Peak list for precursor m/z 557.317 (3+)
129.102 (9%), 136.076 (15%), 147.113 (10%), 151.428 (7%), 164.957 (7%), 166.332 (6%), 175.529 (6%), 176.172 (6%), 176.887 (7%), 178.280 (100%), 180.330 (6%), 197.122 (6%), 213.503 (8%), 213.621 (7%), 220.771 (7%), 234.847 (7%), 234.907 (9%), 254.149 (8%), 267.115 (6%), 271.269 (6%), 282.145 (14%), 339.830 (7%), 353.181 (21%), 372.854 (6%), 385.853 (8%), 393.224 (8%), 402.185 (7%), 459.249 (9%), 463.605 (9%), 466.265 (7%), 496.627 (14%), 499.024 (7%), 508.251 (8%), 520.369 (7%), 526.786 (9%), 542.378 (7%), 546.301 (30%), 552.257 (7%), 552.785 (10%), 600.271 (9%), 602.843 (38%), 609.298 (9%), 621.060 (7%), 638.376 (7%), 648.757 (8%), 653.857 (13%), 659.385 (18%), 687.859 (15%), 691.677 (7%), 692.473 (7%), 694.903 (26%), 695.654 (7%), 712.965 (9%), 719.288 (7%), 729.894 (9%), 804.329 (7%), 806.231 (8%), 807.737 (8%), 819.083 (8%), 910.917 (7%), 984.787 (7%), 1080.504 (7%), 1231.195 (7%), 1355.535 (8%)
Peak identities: 129.10 [y1-H2O] | 147.11 [y1] | 254.15 [a3] | 282.15 [b3] | 353.18 [b4] | 463.61 [y13^3] | 466.27 [b5] | 496.63 [y14^3] | 526.79 [b10^2] | 546.30 [y10^2] | 602.84 [y11^2] | 659.39 [y12^2] | 694.90 [y13^2]
Candidate: [Gln->pyro-Glu]-QAVALLHQHAAVTVTK
P(correct): 90%
Modifications: cyclisation to pyroglutamate on the N-terminus | Theoretical neutral mass: 1668.9311 Da | Intensity explained: 30% | Cleavages seen: 7 of 15 | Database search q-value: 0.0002 | Measured neutral mass: 1668.929 Da | Order taken from the database: Q1-A2, H7-A10, A11-T15

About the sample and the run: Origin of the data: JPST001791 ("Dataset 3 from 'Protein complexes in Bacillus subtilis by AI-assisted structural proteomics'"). Species sampled: Bacillus subtilis subsp. subtilis str. 168. Experimental condition: strain: 168; material: cells, soluble proteome; treatment: in-cell crosslinking with DSSO; extract: crosslinked peptides enriched by cation exchange and size exclusion chromatography. Protease: trypsin. MS used: Orbitrap Fusion Lumos.